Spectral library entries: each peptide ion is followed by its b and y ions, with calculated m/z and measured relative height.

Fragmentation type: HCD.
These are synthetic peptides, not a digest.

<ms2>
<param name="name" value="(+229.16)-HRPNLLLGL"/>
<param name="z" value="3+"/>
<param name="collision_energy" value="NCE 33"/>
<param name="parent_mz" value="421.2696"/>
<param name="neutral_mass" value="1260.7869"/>
<productMz>132.102 189.123 367.229 367.717 424.259 480.801 537.343 565.853 847.510 960.594</productMz>
<height>3000 2600 200 1000 3999 10000 4199 5498 400 800</height>
<ann>"y1" "y2" "b1" "b4++" "b5++" "b6++" "b7++" "b8++" "b5" "b6"</ann>
</ms2>

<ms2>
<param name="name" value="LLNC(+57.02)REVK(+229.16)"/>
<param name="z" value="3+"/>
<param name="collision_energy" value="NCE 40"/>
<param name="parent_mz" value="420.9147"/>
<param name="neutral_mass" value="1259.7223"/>
<productMz>227.175 376.276 380.748 460.763 475.344 517.784 574.326 604.387 657.350</productMz>
<height>700 10000 900 2600 5400 10000 7798 4800 900</height>
<ann>"b2" "y1" "y4++" "y5++" "y2" "y6++" "y7++" "y3" "b5"</ann>
</ms2>

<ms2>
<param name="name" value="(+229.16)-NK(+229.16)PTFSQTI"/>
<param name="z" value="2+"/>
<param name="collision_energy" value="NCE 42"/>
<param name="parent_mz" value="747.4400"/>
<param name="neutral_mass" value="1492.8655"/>
<productMz>132.102 233.150 344.213 450.289 523.824 567.340 631.369 681.893 701.471 793.409 899.571 1046.640 1133.672 1150.667</productMz>
<height>2600 4199 7100 8101 7700 10000 5898 1000 5698 600 1400 1400 1500 900</height>
<ann>"y1" "y2" "b1" "b4++" "b5++" "b6++" "b7++" "b8++" "b2" "y7" "b4" "b5" "b6" "y8"</ann>
</ms2>

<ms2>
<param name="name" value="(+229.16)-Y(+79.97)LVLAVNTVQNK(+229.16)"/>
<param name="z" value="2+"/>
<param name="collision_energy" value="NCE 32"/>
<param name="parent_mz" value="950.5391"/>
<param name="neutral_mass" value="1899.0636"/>
<productMz>376.276 473.200 490.319 586.284 618.377 685.352 717.446 798.436 818.493 869.474 932.536 968.542 1031.605 1082.585 1102.642 1183.633 1215.726 1282.701 1314.794 1410.760 1427.878 1524.802</productMz>
<height>5400 5400 4900 6099 7202 10000 2300 9399 2800 8301 8501 6602 5601 2200 7500 500 5698 500 2300 1000 1700 500</height>
<ann>"y1" "b1" "y2" "b2" "y3" "b3" "y4" "b4" "y5" "b5" "y6" "b6" "y7" "b7" "y8" "b8" "y9" "b9" "y10" "b10" "y11" "b11"</ann>
</ms2>

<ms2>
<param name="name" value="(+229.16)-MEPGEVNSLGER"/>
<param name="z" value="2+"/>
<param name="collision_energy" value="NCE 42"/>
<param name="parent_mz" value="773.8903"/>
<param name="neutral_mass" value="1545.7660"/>
<productMz>175.119 304.162 361.211 474.267 490.253 561.299 587.306 644.328 675.342 773.370 872.439 960.474 986.481 1057.527 1073.513 1186.570</productMz>
<height>9199 400 7598 1700 10000 1600 400 1801 1000 7100 1700 1000 1300 7202 800 800</height>
<ann>"y1" "y2" "b1" "y4" "b2" "y5" "b3" "b4" "y6" "b5" "b6" "y9" "b7" "y10" "b8" "y11"</ann>
</ms2>

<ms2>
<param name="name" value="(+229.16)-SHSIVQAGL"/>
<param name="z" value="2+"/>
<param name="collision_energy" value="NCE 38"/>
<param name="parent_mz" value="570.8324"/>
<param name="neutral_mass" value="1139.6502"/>
<productMz>132.102 189.123 260.160 317.202 327.692 377.226 388.219 441.256 454.261 476.774 505.285 541.293 654.377 753.446 881.504</productMz>
<height>1500 2500 600 900 7500 4700 300 3301 3101 600 200 10000 7402 6099 1000</height>
<ann>"y1" "y2" "y3" "b1" "b4++" "b5++" "y4" "b6++" "b2" "b7++" "b8++" "b3" "b4" "b5" "b6"</ann>
</ms2>